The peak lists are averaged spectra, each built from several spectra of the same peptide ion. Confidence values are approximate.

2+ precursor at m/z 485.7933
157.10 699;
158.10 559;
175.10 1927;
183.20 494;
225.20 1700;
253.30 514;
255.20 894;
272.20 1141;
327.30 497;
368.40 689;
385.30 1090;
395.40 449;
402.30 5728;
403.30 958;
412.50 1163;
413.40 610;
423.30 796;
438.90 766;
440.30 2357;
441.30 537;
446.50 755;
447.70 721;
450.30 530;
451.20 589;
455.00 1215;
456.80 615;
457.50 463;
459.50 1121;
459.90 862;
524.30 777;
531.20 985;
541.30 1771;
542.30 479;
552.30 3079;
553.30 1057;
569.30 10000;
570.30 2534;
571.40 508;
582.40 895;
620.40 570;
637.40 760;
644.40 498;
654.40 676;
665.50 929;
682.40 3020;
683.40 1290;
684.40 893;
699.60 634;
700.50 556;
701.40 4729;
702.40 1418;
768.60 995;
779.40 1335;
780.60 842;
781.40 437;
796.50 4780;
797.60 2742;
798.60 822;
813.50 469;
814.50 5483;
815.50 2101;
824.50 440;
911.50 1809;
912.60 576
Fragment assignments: y1-H2O = 157.10, y1 = 175.10, b2-NH3 = 253.30, y2-NH3 = 272.20, b3 = 327.30, y3-NH3 = 385.30, y3 = 402.30, y3 13C = 403.30, b4-NH3 = 423.30, b4 = 440.30, b4 13C = 441.30, y4 = 531.20, a5 = 541.30, b5-NH3 = 552.30, b5-NH3 13C = 553.30, b5 = 569.30, b5 13C = 570.30, y5 = 644.40, a6 = 654.40, b6-NH3 = 665.50, b6 = 682.40, y6 = 701.40, y6 13C = 702.40, b7-NH3 = 779.40, b7-NH3 13C = 780.60, b7 = 796.50, b7 13C = 797.60, y7 = 814.50, y7 13C = 815.50
Top candidate: RLGIEINR, 0.99
Calculated mass: 969.5720 Da
Bonds covered: 7 of 7
Protein match: PhoH-like protein (ybeZ, P0A9K3)
Location: 35-42
Protein's organism: Escherichia coli

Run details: Source species: Escherichia coli. Fragmentation = CID. The fragment scans are low resolution (about ±0.5 m/z).